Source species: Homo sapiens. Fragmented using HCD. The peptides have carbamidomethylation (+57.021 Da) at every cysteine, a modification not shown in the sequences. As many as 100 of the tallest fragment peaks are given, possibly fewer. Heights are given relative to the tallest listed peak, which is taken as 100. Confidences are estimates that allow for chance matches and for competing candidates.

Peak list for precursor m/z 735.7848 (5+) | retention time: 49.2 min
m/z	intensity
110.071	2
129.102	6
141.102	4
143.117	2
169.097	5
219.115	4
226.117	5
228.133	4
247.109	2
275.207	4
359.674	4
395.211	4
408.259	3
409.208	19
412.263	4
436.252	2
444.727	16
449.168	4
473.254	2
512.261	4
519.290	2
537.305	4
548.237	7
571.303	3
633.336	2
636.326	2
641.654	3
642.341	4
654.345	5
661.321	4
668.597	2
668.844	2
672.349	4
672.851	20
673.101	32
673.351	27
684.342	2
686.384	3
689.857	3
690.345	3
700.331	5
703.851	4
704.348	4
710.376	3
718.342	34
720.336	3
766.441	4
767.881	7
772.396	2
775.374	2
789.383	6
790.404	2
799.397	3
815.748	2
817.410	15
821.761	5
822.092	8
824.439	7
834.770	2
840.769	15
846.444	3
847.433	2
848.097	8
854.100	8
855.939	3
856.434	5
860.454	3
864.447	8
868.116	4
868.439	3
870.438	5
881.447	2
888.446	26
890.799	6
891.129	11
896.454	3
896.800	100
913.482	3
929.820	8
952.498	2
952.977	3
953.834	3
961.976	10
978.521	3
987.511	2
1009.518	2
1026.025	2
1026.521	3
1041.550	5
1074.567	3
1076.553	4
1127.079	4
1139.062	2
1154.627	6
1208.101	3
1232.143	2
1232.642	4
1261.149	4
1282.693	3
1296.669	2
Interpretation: M(ox)VSDVLGVAVPAGPLTTKPDYAGHQLQQIMEHKK (prob. 99%)
Modified residues: oxidation on M1 | Molecular formula: C162H264N44O49S2 | Theoretical neutral mass: 3673.8960 Da | Mass error: -2.3 ppm | Explained intensity: 59% | Source protein: Snurportin-1 (SNUPN, O95149) | Residues: 281-314 | Taxon: Homo sapiens | Order not shown by the fragments: M1-V2, S3-D4, P14-L15, P19-D20, Y21-G23, Q28-I29, M30-E31
Assigned peaks:
ion	m/z
y2 +KK	275.207
y3 +H	412.263
y5 +ME	672.349
y7 +QI	913.482
y8 +Q	1041.550
y9 +L	1154.627
y10 +Q	1282.693
y11^2 +H	710.376
y14^2 +YAG	855.939
y16^2 +PD	961.976
y16^3	641.654
y17^2 +K	1026.025
y18^2 +T	1076.553
y19^2 +T	1127.079
y21^2 +PL	1232.143
y21^3	821.761
y22^3 +G	840.769
y23^3 +A	864.447
y24^3 +P	896.800
y25^3 +V	929.820
b2 +M(ox)V	247.109
b4 +SD	449.168
b5 +V	548.237
b6 +L	661.321
b7 +G	718.342
b8 +V	817.410
b9 +A	888.446
b10 +V	987.511
b25^2	1261.149
y1-H2O	129.102
y5-H2O	654.345
y7-NH3	896.454
y10-NH3^2	633.336
y14-NH3^2	847.433
y16-H2O^2	952.977
b7-H2O	700.331
b8-H2O	799.397
b9-H2O	870.438
a2	219.115
a7	690.345
a9	860.454
internal PA-CO	141.102
internal PA	169.097
internal PAG	226.117
internal GVA	228.133
internal PAGPL	436.252
internal PAGPLT	537.305
H immonium	110.071
y21^3+i	822.092
y14^2+i	856.434
y17^2+i	1026.521
y21^2+i	1232.642